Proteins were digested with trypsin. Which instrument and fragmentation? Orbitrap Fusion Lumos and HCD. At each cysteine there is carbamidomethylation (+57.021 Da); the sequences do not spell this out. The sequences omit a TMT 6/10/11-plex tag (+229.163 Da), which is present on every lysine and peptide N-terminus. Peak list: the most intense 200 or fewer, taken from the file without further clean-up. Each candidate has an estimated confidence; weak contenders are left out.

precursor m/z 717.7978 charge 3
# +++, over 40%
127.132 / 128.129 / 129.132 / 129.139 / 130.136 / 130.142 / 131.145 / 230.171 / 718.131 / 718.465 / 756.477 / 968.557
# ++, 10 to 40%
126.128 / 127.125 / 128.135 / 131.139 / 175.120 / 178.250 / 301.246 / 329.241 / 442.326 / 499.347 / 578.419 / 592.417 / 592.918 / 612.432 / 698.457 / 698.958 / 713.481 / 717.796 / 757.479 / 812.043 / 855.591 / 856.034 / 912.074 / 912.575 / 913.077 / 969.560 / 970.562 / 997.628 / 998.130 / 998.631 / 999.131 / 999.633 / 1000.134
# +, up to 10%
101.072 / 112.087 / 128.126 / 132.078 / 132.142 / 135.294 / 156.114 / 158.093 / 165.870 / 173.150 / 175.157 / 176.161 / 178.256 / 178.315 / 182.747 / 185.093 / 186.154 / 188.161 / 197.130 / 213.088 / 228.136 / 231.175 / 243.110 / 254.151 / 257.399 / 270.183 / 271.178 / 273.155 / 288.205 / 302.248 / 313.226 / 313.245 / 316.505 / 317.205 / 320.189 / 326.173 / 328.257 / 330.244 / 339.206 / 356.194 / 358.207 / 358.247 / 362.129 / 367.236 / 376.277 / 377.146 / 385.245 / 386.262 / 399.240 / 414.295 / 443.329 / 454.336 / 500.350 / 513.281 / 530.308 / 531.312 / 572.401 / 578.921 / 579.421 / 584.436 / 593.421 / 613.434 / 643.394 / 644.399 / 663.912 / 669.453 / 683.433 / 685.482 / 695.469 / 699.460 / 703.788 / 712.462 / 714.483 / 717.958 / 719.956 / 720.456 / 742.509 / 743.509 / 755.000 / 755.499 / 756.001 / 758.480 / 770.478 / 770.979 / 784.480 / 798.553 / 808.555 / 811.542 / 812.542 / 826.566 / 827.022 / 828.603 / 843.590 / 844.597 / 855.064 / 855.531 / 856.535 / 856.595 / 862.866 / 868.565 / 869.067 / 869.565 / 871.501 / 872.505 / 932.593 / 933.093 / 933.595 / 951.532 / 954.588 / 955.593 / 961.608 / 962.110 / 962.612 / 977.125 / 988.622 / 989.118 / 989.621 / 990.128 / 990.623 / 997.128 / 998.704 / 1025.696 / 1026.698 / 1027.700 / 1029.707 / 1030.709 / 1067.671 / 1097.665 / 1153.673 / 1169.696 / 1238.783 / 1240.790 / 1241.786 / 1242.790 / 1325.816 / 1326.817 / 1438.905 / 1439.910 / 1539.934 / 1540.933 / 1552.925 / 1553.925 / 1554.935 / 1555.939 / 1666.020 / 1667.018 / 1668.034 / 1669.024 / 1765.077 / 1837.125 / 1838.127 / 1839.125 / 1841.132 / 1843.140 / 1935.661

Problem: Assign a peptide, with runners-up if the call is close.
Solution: VIGLTLKPDLLNQIR (0.99)

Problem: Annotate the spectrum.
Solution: immonium Q 101.072 | immonium R-NH3 112.087 | reporter 126.128 | reporter 127.125 | reporter 127.132 | reporter 128.126 | reporter 128.129 | reporter 128.135 | reporter 129.132 | reporter 129.139 | reporter 130.136 | reporter 130.142 | reporter 131.139 | reporter 131.145 | reporter isotope 132.142 | y1-NH3+ 158.093 | y1+ 175.120 | internal PD-CO 185.093 | internal PD 213.088 | internal LN 228.136 | cleaved tag 230.171 | cleaved tag isotope 231.175 | internal NQ 243.110 | y2-NH3+ 271.178 | y2+ 288.205 | a1+ 301.246 | a1+ isotope 302.248 | internal PDL 326.173 | b1+ 329.241 | b1+ isotope 330.244 | internal LNQ 356.194 | internal IGLT 385.245 | y3-NH3+ 399.240 | b2+ 442.326 | b2+ isotope 443.329 | b3+ 499.347 | b3+ isotope 500.350 | y4-NH3+ 513.281 | y4+ 530.308 | y4+ isotope 531.312 | internal TLK 572.401 | a4+ 584.436 | b7++ 592.417 | b7++ isotope 592.918 | b7++ 2nd isotope 593.421 | b4+ 612.432 | b4+ isotope 613.434 | y5+ 643.394 | y5+ isotope 644.399 | internal TLKP 669.453 | internal LKPD 683.433 | a5+ 685.482 | b5-H2O+ 695.469 | b9++ 698.457 | b9++ isotope 698.958 | b9++ 2nd isotope 699.460 | b5+ 713.481 | b5+ isotope 714.483 | parent+++ 717.796 | parent+++ isotope 718.131 | parent+++ 2nd isotope 718.465 | y10++ 719.956 | b10++ 755.000 | b10++ isotope 755.499 | b10++ 2nd isotope 756.001 | y6+ 756.477 | y6+ isotope 757.479 | y6+ 2nd isotope 758.480 | y11++ 770.478 | y11++ isotope 770.979 | b6-H2O+ 808.555 | b11++ 811.542 | b6+ 826.566 | y12++ 827.022 | y13++ 855.531 | y13++ isotope 856.034 | y13++ 2nd isotope 856.535 | b12++ 868.565 | b12++ isotope 869.067 | b12++ 2nd isotope 869.565 | y7+ 871.501 | y7+ isotope 872.505 | y14++ 912.074 | y14++ isotope 912.575 | y14++ 2nd isotope 913.077 | b13++ 932.593 | b13++ isotope 933.093 | b13++ 2nd isotope 933.595 | y8-NH3+ 951.532 | y8+ 968.557 | y8+ isotope 969.560 | y8+ 2nd isotope 970.562 | y9+ 1325.816 | y10+ 1438.905 | y10+ isotope 1439.910

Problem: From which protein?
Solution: Putative pyruvate, phosphate dikinase regulatory protein (Dhaf_4252, B8FUI8), residues 194 to 208.

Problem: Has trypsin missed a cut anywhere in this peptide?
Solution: No.

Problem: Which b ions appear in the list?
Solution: b1, b2, b3, b4, b5, b6, b7, b9, b10, b11, b12 and b13.